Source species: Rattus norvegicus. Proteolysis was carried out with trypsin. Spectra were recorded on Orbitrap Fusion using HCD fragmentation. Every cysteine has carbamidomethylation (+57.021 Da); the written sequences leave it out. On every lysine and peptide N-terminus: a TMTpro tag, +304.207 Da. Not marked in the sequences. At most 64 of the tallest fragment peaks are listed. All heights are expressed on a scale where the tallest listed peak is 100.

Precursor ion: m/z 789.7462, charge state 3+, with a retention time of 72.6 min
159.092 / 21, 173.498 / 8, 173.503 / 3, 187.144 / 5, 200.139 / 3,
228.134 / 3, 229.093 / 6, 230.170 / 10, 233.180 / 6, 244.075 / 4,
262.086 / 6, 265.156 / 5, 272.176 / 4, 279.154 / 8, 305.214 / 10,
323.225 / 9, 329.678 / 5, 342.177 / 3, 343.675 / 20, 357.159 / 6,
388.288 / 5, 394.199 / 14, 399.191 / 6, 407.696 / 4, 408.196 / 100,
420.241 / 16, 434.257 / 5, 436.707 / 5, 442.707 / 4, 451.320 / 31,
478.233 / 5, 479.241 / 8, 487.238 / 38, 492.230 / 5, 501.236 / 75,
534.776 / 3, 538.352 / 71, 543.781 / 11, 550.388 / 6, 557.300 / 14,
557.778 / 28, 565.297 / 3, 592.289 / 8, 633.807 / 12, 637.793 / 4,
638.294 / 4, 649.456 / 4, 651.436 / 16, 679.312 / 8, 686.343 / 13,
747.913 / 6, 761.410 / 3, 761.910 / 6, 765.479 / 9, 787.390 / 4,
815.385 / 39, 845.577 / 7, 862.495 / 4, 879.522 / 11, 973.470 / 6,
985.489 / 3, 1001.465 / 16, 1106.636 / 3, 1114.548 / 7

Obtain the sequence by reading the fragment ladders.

A neutral mass of 2366.217 Da follows from the precursor at m/z 789.7462 with charge 3+.

y series (read from the C-terminus; start 19.018, water plus a proton):
y1 451.320: +432.302 = K(+304.21)
y2 538.352: +87.032 = S
y3 651.436: +113.084 = L/I
y4 765.479: +114.043 = N
y5 879.522: +114.043 = N
Intact peptide (MH+) less the final y ion: 1487.70 = unidentified residues

The b series is read from the N-terminus and starts from a proton (1.007):
b1 420.241: +419.234 = D with the terminal +304.21
b2 557.300: +137.059 = H
b3 686.343: +129.043 = E
b4 815.385: +129.042 = E
b5 1001.465: +186.080 = W
b6 1114.548: +113.083 = L/I

b 1114.548 plus y 879.522 differs from the neutral mass plus two protons by 374.16 = unidentified residues

The steps fix DHEEWL(374.16 Da)NNLSK, where a mass stands for residues that they leave open. Leu and Ile weigh the same, so both are written L.

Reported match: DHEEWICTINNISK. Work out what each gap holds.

374.16 Da is C(+57.02)TI, whose residues add up to 374.162.
Its calculated mass is 2366.219 Da, and the precursor gives 2366.217.

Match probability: 0.99
Explained peaks:
imm. W: 159.092
internal IN-CO: 200.139
internal IN: 228.134
internal NN: 229.093
internal CT-H2O: 244.075
internal CT: 262.086
b2^2: 279.154
intact tag: 305.214
internal INN: 342.177
b3^2: 343.675
b4-H2O^2: 399.191
b4^2: 408.196
b1: 420.241
y1: 451.320
b5-H2O^2: 492.230
b5^2: 501.236
y2: 538.352
b2: 557.300
b6^2: 557.778
b7^2: 637.793
b7^2 isotope: 638.294
y3: 651.436
b8-H2O^2: 679.312
b3: 686.343
y4: 765.479
a4: 787.390
b4: 815.385
y5-NH3: 862.495
y5: 879.522
a5: 973.470
b5: 1001.465
b6: 1114.548